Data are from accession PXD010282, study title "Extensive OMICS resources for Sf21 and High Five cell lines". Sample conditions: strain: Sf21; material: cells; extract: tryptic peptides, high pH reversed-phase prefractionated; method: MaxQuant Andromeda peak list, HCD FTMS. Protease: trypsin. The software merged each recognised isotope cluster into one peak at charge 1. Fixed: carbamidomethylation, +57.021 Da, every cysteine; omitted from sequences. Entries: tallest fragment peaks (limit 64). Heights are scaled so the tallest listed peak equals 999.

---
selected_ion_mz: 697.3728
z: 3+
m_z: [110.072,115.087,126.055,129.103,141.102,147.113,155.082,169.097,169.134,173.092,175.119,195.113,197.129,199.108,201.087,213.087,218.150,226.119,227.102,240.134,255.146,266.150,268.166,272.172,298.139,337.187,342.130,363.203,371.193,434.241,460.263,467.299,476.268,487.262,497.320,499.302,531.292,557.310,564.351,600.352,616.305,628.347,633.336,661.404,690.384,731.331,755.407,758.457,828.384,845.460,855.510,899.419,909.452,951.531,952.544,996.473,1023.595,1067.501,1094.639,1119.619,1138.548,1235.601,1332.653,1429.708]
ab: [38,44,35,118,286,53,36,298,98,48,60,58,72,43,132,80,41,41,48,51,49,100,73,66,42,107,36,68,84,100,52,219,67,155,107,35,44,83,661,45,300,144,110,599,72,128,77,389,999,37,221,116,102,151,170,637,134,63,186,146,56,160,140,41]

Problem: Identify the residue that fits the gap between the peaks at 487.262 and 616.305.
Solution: Gap of 129.043 observed, consistent with residue mass 129.043 for glutamate (E).

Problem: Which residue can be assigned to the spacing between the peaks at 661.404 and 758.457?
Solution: The residue matching the gap of 97.053 is proline (P), residue mass 97.053.

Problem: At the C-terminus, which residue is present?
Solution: Arginine, symbol R.

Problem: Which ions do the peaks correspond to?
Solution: y1+ +R at 175.119, y2+ +P at 272.172, y5+ +GSA at 487.262, y6+ +E at 616.305, y7+ +D at 731.331, y8+ +P at 828.384, y9+ +A at 899.419, y10+ +P at 996.473, y12+ +AA at 1138.548, y13+ +P at 1235.601, y14+ +P at 1332.653, y15+ +P at 1429.708, b5+ at 467.299, b6+ +P at 564.351, b7+ +P at 661.404, b8+ +P at 758.457, b9+ +P at 855.510, b11+ +PA at 1023.595, b12+ +A at 1094.639, y2-NH3+ at 255.146, int. AP-CO at 141.102, int. AP at 169.097, int. PV-CO at 169.134, int. PP at 195.113, int. PV at 197.129, int. PD at 213.087, int. PAA at 240.134, int. APP at 266.150, int. APV at 268.166, int. PPAA at 337.187, int. PDE at 342.130, int. APPP at 363.203, int. PPPAA at 434.241, int. PPPPAA at 531.292, int. PPPPPA at 557.310

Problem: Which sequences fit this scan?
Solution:
1. KAPVAPPPPPAAPAPDEGSAPR (0.99)

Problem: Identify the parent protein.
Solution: E3 ubiquitin-protein ligase RNF10 (LOC118266756, A0A9R0D0X4, Spodoptera frugiperda), residues 689 to 710 (not unique: other genes encoding it, 1).

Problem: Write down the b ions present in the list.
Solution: b5, b6, b7, b8, b9, b11 and b12.

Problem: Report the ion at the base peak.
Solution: The ion y8+ gives the peak at m/z 828.384; it corresponds to the last 8 residues (PDEGSAPR), charge 1+.